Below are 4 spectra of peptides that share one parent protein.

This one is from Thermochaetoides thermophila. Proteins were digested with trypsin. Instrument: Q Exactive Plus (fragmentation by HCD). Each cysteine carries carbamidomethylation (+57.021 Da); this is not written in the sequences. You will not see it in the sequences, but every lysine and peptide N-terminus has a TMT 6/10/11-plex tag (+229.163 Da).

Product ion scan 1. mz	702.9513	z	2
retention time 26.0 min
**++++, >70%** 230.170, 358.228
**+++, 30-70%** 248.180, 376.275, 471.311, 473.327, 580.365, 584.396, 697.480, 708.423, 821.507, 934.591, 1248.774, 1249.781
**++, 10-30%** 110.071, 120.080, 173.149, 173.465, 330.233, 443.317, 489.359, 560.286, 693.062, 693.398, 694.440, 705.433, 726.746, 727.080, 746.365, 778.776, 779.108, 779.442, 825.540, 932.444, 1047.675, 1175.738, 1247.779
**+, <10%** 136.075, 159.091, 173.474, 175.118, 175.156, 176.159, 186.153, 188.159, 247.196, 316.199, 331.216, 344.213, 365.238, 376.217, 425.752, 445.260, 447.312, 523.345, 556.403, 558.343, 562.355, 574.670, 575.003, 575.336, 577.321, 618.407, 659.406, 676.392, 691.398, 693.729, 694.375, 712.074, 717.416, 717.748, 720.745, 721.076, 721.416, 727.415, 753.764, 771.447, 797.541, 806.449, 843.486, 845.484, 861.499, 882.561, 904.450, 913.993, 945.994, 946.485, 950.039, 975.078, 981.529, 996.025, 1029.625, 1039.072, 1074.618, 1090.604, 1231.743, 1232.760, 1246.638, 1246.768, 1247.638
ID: QIIIQGFK
Chance of being right: 99%
Interpreted peaks:
376.275,y_1
523.345,y_2
580.365,y_3
708.423,y_4
821.507,y_5
934.591,y_6
1047.675,y_7
358.228,b_1
471.311,b_2
584.396,b_3
697.480,b_4
825.540,b_5
882.561,b_6
1029.625,b_7
562.355,y_3-H2O
691.398,y_4-NH3
330.233,a_1
443.317,a_2
556.403,a_3
797.541,a_5
694.440,prec-NH3 2+
120.080,F immonium
230.170,cleaved tag
Likely co-fragmented peptide: NTDWWPK (2+, m/z 702.89): b_2 445.260, y_2 473.327, b_3 560.286, y_3 659.406, b_4 746.365, y_4 845.484, b_5 932.444

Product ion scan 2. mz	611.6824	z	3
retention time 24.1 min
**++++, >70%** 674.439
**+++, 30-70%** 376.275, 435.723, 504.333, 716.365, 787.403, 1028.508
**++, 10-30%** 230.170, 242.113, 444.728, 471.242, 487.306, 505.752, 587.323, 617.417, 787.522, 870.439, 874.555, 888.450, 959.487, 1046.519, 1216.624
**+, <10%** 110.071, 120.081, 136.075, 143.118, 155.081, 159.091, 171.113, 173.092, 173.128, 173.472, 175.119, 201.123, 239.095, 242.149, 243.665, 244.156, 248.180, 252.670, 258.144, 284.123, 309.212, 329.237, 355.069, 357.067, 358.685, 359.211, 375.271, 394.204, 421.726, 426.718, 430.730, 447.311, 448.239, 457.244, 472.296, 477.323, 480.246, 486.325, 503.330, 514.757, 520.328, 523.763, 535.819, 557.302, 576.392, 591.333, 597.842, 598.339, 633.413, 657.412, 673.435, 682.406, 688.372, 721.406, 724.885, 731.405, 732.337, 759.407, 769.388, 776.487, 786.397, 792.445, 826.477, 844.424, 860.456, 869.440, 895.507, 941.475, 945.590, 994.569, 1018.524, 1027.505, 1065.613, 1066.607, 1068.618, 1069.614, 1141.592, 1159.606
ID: EIDEATASLGLQK
Chance of being right: 99%
Interpreted peaks:
376.275,y_1
504.333,y_2
252.670,y_2 2+
617.417,y_3
309.212,y_3 2+
674.439,y_4
787.522,y_5
874.555,y_6
945.590,y_7
359.211,b_1
472.296,b_2
587.323,b_3
716.365,b_4
787.403,b_5
888.450,b_6
959.487,b_7
1046.519,b_8
1159.606,b_9
1216.624,b_10
486.325,y_2-H2O
487.306,y_2-NH3
244.156,y_2-NH3 2+
657.412,y_4-NH3
769.388,b_5-H2O
870.439,b_6-H2O
941.475,b_7-H2O
1028.508,b_8-H2O
1141.592,b_9-H2O
688.372,a_4
759.407,a_5
860.456,a_6
1018.524,a_8
143.118,internal LG-CO
155.081,internal AT-H2O
171.113,internal LG
173.092,internal AT
173.128,internal SL-CO
201.123,internal SL
242.149,internal LQ
258.144,internal SLG
230.170,cleaved tag

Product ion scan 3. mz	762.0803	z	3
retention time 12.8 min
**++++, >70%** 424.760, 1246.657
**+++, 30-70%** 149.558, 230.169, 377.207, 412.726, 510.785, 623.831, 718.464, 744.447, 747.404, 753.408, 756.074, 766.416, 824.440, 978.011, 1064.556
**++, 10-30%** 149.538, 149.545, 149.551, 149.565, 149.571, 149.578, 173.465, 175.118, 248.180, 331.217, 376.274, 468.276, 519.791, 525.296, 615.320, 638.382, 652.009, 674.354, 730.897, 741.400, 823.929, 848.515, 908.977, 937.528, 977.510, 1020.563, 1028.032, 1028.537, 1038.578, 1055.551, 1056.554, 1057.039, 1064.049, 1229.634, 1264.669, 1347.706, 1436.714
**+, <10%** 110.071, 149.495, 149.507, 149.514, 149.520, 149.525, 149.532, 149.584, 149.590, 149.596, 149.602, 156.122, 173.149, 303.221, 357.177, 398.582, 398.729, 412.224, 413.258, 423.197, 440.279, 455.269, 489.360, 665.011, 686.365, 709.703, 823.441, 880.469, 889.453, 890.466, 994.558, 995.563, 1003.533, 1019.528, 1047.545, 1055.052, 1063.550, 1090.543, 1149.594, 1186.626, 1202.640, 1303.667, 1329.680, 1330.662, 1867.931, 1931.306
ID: THGLDAITPEGDTTNKR
Chance of being right: 99%
Interpreted peaks:
175.118,y_1
848.515,y_5
424.760,y_5 2+
1020.563,y_7
510.785,y_7 2+
1149.594,y_8
1246.657,y_9
623.831,y_9 2+
1347.706,y_10
674.354,y_10 2+
730.897,y_11 2+
766.416,y_12 2+
823.929,y_13 2+
880.469,y_14 2+
908.977,y_15 2+
977.510,y_16 2+
652.009,y_16 3+
331.217,b_1
468.276,b_2
525.296,b_3
638.382,b_4
753.408,b_5
377.207,b_5 2+
824.440,b_6
412.726,b_6 2+
937.528,b_7
1038.578,b_8
519.791,b_8 2+
1264.669,b_10
1436.714,b_12
1055.551,b_16 2+
1003.533,y_7-NH3
1229.634,y_9-NH3
615.320,y_9-NH3 2+
303.221,a_1
440.279,a_2
756.074,prec-H2O 3+
357.177,internal GLDA
423.197,internal HGLD
110.071,H immonium
230.169,cleaved tag
978.011,y_16 2+ M+1

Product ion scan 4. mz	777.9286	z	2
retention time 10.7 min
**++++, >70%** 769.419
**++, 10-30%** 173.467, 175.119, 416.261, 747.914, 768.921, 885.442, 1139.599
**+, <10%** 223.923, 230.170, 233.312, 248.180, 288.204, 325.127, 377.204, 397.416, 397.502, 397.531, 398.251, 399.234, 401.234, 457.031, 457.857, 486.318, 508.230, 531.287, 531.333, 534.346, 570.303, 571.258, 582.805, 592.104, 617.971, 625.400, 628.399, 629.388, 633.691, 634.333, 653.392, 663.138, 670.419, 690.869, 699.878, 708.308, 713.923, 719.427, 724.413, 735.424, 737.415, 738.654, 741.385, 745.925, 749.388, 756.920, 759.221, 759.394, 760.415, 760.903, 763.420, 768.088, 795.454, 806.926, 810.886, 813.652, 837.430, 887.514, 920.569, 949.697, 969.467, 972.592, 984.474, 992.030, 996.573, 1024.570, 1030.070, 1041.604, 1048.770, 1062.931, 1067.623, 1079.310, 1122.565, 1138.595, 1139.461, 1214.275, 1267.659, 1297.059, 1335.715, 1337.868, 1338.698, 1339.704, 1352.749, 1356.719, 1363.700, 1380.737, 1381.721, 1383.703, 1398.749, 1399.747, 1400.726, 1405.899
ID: GNLRPQEDQLR
Chance of being right: 99%
Interpreted peaks:
175.119,y_1
288.204,y_2
416.261,y_3
531.287,y_4
885.442,y_7
401.234,b_2
670.419,b_4
1024.570,b_7
1139.599,b_8
570.303,b_8 2+
1267.659,b_9
634.333,b_9 2+
1380.737,b_10
690.869,b_10 2+
398.251,y_3-H2O
399.234,y_3-NH3
653.392,b_4-NH3
1122.565,b_8-NH3
486.318,a_3
996.573,a_7
1352.749,a_10
768.921,prec-H2O 2+
769.419,prec-NH3 2+
230.170,cleaved tag

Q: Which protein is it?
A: Structural maintenance of chromosomes protein (CTHT_0026200, G0S6B9, Chaetomium thermophilum).

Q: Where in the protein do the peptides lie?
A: QIIIQGFK (5-12), EIDEATASLGLQK (398-410), THGLDAITPEGDTTNKR (637-653), GNLRPQEDQLR (825-835).

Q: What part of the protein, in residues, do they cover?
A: 49 of its 1207 residues (4%).